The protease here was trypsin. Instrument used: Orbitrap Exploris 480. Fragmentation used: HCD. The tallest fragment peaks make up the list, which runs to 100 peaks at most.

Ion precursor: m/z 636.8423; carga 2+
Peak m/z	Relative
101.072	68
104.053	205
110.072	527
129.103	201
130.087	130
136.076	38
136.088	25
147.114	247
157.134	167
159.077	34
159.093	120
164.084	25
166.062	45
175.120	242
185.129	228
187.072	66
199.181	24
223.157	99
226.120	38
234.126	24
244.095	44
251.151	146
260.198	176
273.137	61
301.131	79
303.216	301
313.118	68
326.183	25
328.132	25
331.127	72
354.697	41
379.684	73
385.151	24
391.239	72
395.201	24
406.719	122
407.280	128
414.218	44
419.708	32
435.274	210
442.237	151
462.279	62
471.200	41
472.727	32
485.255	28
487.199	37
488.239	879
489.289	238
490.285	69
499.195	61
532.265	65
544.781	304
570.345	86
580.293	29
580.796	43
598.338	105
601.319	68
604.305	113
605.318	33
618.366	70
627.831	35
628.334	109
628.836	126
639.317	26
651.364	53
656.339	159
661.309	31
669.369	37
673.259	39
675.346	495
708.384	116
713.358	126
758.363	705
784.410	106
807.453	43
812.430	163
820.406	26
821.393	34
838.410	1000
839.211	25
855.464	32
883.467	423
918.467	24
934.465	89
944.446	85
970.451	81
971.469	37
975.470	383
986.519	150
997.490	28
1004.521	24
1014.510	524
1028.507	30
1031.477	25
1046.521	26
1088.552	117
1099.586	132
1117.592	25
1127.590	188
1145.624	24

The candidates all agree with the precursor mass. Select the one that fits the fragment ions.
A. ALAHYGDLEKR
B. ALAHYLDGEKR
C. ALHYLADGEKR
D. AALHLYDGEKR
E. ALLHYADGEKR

The answer is E, ALLHYADGEKR. Number of matched b and y ions: 7 for A, 10 for B, 13 for C, 7 for D and 16 for E.

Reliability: 99%
Annotated peaks:
ion	m/z
imm. H	110.072
imm. Y	136.076
a2	157.134
AD-CO internal	159.077
y1	175.120
b2	185.129
AD internal	187.072
LH-CO internal	223.157
ADG internal	244.095
LH internal	251.151
HY-CO internal	273.137
HY internal	301.131
y2	303.216
b6-H2O 2+	326.183
a4	407.280
LHY internal	414.218
y7 2+	419.708
b4	435.274
LHYA internal	485.255
HYAD internal	487.199
y8 2+	488.239
y9 2+	544.781
a5	570.345
b5	598.338
y10 2+	601.319
y5	604.305
precursor-H2O 2+	627.831
precursor-NH3 2+	628.334
precursor-NH3 2+ M+1	628.836
b6-H2O	651.364
b6	669.369
y6	675.346
b7	784.410
y7-H2O	820.406
y7	838.410
y8	975.470
y9	1088.552